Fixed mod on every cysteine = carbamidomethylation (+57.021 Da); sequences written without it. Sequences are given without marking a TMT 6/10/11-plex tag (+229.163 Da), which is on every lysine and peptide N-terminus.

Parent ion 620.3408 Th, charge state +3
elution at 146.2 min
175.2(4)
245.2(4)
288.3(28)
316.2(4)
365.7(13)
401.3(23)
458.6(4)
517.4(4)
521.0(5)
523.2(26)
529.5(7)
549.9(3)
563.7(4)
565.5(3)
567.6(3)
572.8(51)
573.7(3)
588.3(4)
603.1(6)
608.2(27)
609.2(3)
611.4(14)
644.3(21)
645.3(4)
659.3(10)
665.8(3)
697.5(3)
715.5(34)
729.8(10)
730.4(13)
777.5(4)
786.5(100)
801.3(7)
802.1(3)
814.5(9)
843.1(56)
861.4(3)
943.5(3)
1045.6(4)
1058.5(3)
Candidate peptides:
1. SSIAAAADQ[+0.9840]VADQLLR (99%)
PTMs: deamidation on Q9; Calculated mass: 1857.9999 Da; Precursor mass error: +0.4 ppm; Share of listed intensity explained: 90%; Cleavages seen: 13 of 15; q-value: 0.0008; Measured neutral mass: 1858.001 Da; Residues the ladder does not order: S1-I3
Fragment matches:
175.2(4) (y1)
245.2(4) (?)
288.3(28) (y2)
316.2(4) (?)
365.7(13) (b6^2)
401.3(23) (y3)
458.6(4) (?)
517.4(4) (b3)
521.0(5) (y9-H2O^2)
523.2(26) (b9^2)
529.5(7) (y4)
549.9(3) (?)
563.7(4) (?)
565.5(3) (y10^2)
567.6(3) (?)
572.8(51) (b10^2)
573.7(3) (?)
588.3(4) (b4)
603.1(6) (?)
608.2(27) (b11^2)
609.2(3) (?)
611.4(14) (?)
644.3(21) (y5)
645.3(4) (y5 iso1)
659.3(10) (b5)
665.8(3) (b12^2)
697.5(3) (y6-H2O)
715.5(34) (y6)
729.8(10) (b13^2)
730.4(13) (b6)
777.5(4) (b14-H2O^2)
786.5(100) (b14^2)
801.3(7) (b7)
802.1(3) (?)
814.5(9) (y7)
843.1(56) (b15^2)
861.4(3) (?)
943.5(3) (y8)
1045.6(4) (b9)
1058.5(3) (y9)

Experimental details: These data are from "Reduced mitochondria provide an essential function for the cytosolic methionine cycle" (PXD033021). The sample was sourced from Paratrimastix pyriformis. The sample: material: cells; tmt channels: differential centrifugation subcellular fractions (LOPIT). The protease here was trypsin. Which instrument and fragmentation? Orbitrap Fusion and CID. Fragment tolerance: 0.5 m/z.